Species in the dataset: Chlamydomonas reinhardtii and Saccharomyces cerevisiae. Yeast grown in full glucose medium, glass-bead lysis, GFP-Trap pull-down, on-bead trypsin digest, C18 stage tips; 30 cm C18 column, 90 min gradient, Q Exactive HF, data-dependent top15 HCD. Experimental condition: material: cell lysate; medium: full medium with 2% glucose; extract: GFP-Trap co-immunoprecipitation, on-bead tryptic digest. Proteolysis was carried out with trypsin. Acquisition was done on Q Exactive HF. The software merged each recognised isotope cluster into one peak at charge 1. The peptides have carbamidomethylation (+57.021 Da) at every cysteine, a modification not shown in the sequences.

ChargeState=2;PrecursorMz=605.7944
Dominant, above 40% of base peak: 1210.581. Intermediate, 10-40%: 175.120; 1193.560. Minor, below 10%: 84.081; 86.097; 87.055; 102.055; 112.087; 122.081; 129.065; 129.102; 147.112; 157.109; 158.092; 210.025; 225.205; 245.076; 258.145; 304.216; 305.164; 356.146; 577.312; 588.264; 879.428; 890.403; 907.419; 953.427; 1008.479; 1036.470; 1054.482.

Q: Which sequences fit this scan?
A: RTGYVSNEER
Estimated confidence: firm, 99%
Other contenders: n/a

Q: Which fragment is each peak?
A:
87.055: Imm-N
102.055: Imm-E
112.087: Imm-R-17
157.109: y1-18
158.092: y1-17
175.120: y1
577.312: b5
879.428: a8
890.403: b8-17
907.419: b8
953.427: y8
1008.479: a9
1036.470: b9
1054.482: y9
1210.581: p